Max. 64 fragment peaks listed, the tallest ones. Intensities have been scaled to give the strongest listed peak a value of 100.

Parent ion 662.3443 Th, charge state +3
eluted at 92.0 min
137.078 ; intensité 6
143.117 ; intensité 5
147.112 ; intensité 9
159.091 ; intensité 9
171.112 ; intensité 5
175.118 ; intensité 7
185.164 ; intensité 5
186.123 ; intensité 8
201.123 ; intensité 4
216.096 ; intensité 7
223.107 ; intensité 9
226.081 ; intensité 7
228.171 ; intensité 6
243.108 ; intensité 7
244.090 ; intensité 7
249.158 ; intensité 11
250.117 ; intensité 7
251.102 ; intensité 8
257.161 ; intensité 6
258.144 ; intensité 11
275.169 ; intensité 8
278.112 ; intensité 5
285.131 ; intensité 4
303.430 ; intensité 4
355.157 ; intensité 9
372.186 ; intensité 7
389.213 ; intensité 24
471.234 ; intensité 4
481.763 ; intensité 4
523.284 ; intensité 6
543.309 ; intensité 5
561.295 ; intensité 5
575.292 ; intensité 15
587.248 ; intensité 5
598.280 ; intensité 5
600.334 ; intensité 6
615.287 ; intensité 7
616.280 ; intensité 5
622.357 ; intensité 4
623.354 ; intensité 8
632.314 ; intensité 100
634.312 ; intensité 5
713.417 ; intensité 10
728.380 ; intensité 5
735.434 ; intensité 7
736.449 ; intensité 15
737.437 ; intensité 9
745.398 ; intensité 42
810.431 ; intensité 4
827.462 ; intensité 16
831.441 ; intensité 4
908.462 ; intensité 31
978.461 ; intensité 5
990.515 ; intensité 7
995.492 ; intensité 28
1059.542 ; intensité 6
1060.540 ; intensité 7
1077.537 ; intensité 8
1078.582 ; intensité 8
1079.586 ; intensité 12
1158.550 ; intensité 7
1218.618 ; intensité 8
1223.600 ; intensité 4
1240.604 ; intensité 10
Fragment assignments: 632.314 y5 | 745.398 y6 | 908.462 y7 | 995.492 y8 | 389.213 y3 | 827.462 b8 | 575.292 y4 | 258.144 y2-NH3 | 1240.604 b11 | 713.417 b7 | 159.091 imm W | 223.107 int YS-CO | 147.112 y1 | 251.102 int YS | 1077.537 b10 | 275.169 y2 | 250.117 int NY-CO | 243.108 int NQ | 372.186 y3-NH3 | 1158.550 y9 | 615.287 y5-NH3 | 990.515 b9 | 1060.540 b10-NH3 | 600.334 b6 | 1059.542 b10-H2O | 228.171 b2 | 257.161 y2-H2O | 278.112 int NY | 728.380 y6-NH3 | 978.461 y8-NH3 | 543.309 b5 | 143.117 int LG-CO | 171.112 int LG | 471.234 int IGWN | 1223.600 b11-NH3 | 810.431 b8-NH3
Matches:
1. VKSDLGLNYSYIGWNQK (confidence 99%)
Modifications: none
Formula: C91H137N23O27
Precursor mass error: +2.8 ppm
Explained intensity: 70%
Backbone bonds with an ion: 13 of 16
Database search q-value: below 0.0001
Precursor neutral mass: 1984.011 Da

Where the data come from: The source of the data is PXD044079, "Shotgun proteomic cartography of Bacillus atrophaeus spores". Taxon: Bacillus atrophaeus ATCC 9372. Recorded for this sample: strain: ATCC 9372; material: spores; extract: SDS-PAGE single band, trypsin digest. Cleaved with trypsin. Tandem mass spectra were obtained on Q Exactive HF.